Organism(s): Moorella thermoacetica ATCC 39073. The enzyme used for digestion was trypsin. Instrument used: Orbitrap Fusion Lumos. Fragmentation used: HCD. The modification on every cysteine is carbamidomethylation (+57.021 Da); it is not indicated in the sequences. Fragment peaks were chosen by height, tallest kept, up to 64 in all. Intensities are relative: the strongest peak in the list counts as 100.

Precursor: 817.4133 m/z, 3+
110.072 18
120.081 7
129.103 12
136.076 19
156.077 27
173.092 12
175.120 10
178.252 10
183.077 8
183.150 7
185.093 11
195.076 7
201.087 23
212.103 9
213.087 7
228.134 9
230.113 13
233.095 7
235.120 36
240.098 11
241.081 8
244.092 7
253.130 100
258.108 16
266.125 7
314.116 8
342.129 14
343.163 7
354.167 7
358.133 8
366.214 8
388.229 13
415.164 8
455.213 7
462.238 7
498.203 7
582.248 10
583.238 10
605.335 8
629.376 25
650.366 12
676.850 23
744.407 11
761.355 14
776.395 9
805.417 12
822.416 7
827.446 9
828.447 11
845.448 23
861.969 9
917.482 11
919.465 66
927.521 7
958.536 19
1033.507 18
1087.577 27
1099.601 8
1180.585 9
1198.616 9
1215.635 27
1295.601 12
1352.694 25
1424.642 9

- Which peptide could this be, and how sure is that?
  QELNDQIASVHQELTDQIGGVR
Match confidence: very strong, 99%
Other contenders: none close

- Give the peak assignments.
  Imm-H = 110.072 | y1+ = 175.120 | internal IGG = 228.134 | a2+ = 230.113 | b2-H2O+ = 240.098 | b2-NH3+ = 241.081 | b2+ = 258.108 | internal LND = 343.163 | b3-NH3+ = 354.167 | internal NDQ = 358.133 | y4+ = 388.229 | b5-H2O+ = 582.248 | b5-NH3+ = 583.238 | y6+ = 629.376 | y12++ = 676.850 | y7+ = 744.407 | y15++ = 805.417 | y8-H2O+ = 827.446 | y8+ = 845.448 | y16++ = 861.969 | y17-NH3++ = 917.482 | y9+ = 958.536 | y10+ = 1087.577 | y11-NH3+ = 1198.616 | y11+ = 1215.635 | y12+ = 1352.694

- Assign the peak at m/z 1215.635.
  That's y11+ at m/z 1215.635, in other words the last 11 residues (QELTDQIGGVR), charge 1+.

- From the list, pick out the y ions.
  y1, y4, y6, y7, y8, y9, y10, y11, y12, y15 and y16.

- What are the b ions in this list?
  b2.